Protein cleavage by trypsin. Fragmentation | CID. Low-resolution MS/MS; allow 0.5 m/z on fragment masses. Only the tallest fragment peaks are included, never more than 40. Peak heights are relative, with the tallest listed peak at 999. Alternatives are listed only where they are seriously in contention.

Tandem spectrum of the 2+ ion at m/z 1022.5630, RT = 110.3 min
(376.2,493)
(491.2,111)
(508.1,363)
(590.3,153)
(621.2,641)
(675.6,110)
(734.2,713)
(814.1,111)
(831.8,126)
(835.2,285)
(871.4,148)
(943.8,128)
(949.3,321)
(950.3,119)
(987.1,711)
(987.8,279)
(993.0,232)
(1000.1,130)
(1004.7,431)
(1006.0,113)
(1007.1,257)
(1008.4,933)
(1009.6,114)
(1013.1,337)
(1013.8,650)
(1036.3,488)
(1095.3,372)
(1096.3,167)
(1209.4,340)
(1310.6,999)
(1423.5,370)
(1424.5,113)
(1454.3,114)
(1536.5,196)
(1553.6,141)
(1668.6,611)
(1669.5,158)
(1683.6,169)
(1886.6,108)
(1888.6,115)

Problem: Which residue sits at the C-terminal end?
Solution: Lysine (K).

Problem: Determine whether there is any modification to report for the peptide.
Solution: Yes, as follows: a TMT 6/10/11-plex tag on the N-terminus and a TMT 6/10/11-plex tag on K14.

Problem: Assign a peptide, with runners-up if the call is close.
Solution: (+229.16)-MFLITNSPSSFVDK(+229.16) (prob. 0.99)

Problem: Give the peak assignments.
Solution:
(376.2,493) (y1)
(491.2,111) (y2)
(508.1,363) (b2)
(590.3,153) (y3)
(621.2,641) (b3)
(675.6,110) (?)
(734.2,713) (b4)
(814.1,111) (?)
(831.8,126) (?)
(835.2,285) (b5)
(871.4,148) (?)
(943.8,128) (?)
(949.3,321) (b6)
(950.3,119) (b6+i)
(987.1,711) (?)
(987.8,279) (?)
(993.0,232) (?)
(1000.1,130) (?)
(1004.7,431) (?)
(1006.0,113) (?)
(1007.1,257) (?)
(1008.4,933) (y7)
(1009.6,114) (y7+i)
(1013.1,337) (?)
(1013.8,650) (p-H2O^2)
(1036.3,488) (b7)
(1095.3,372) (y8)
(1096.3,167) (y8+i)
(1209.4,340) (y9)
(1310.6,999) (y10)
(1423.5,370) (y11)
(1424.5,113) (y11+i)
(1454.3,114) (b11)
(1536.5,196) (y12 or b12-NH3)
(1553.6,141) (b12)
(1668.6,611) (b13)
(1669.5,158) (b13+i)
(1683.6,169) (y13)
(1886.6,108) (?)
(1888.6,115) (?)

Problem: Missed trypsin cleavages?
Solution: Zero.